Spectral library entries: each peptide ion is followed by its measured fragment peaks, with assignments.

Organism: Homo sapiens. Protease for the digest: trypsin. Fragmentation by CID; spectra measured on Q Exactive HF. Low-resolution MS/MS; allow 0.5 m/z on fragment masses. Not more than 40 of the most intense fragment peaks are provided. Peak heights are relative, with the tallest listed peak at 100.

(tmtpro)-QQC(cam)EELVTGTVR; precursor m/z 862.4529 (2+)
- 433.31 | 32 <b1>
- 533.35 | 31 <y5 or a2>
- 561.36 | 22 <b2>
- 570.56 | 26
- 632.36 | 19 <y6>
- 674.38 | 12
- 721.34 | 14 <b3>
- 745.47 | 40 <y7>
- 749.42 | 15
- 773.48 | 22
- 810.07 | 24
- 817.09 | 12
- 818.43 | 15
- 830.55 | 16
- 831.63 | 12
- 834.48 | 16
- 840.56 | 39
- 844.48 | 53
- 845.42 | 15
- 850.43 | 21 <b4>
- 853.69 | 61 <precursor-H2O++>
- 854.63 | 12
- 874.51 | 24 <y8>
- 979.45 | 48 <b5>
- 1003.61 | 13 <y9>
- 1092.52 | 31 <b6>
- 1163.52 | 33 <y10>
- 1191.57 | 47 <b7>
- 1273.58 | 12 <y11-H2O>
- 1274.61 | 21 <b8-H2O or y11-NH3>
- 1291.60 | 32 <y11>
- 1292.63 | 26
- 1494.77 | 19
- 1563.71 | 38
- 1564.77 | 25
- 1565.74 | 38
- 1566.78 | 100
- 1567.78 | 46
- 1568.76 | 77
- 1569.75 | 36
Probability: 99%